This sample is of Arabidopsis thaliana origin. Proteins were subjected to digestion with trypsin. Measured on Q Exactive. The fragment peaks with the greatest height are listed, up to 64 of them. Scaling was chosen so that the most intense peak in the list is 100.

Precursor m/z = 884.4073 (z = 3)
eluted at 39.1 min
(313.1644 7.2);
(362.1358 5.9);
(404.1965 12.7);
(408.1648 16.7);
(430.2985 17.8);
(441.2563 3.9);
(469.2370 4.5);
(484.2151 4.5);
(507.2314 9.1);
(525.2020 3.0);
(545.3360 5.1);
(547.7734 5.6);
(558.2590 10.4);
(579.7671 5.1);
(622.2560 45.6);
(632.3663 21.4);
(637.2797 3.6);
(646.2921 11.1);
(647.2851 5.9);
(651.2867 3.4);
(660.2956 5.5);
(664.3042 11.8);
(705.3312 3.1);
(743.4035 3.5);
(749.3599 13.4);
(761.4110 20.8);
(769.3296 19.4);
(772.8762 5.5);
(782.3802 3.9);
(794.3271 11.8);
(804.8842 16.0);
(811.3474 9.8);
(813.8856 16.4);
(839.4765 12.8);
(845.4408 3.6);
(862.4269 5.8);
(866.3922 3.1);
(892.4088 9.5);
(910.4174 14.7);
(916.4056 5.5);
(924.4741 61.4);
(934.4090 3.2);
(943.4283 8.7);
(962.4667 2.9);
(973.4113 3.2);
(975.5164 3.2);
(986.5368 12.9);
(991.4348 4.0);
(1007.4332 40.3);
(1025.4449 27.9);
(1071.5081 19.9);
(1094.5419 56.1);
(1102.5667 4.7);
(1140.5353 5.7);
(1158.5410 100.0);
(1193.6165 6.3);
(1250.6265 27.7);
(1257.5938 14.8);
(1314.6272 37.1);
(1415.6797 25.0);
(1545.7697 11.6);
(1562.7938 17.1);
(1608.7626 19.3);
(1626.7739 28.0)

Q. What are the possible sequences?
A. QQFPYM[+15.9949]VDPNTGVSM[+15.9949]YESDGIIK (very strong, 99%)

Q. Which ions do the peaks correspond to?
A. 404.1965 b3 | 430.2985 y4 | 484.2151 b4-17 | 507.2314 internal PYM[+15.9949]V | 525.2020 internal YM[+15.9949]VD | 545.3360 y5 | 547.7734 y10-64^2+ | 579.7671 y10^2+ | 622.2560 internal PYM[+15.9949]VD | 632.3663 y6 | 646.2921 b5-18 | 647.2851 b5-17 | 664.3042 b5 | 743.4035 y7-18 | 761.4110 y7 | 794.3271 b6-17 | 804.8842 y15-18^2+ | 811.3474 b6 | 813.8856 y15^2+ | 892.4088 b7-18 | 910.4174 b7 | 924.4741 y8 | 1007.4332 b8-18 | 1025.4449 b8 | 1071.5081 y9 | 1094.5419 y10-64 | 1140.5353 y10-18 | 1158.5410 y10 | 1193.6165 y11-64 | 1250.6265 y12-64 | 1257.5938 y11 | 1314.6272 y12 | 1415.6797 y13 | 1608.7626 y15-18 | 1626.7739 y15

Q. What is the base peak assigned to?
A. At m/z 1158.5410 the ion is y10, which denotes the last 10 residues (SMYESDGIIK), charge 1+.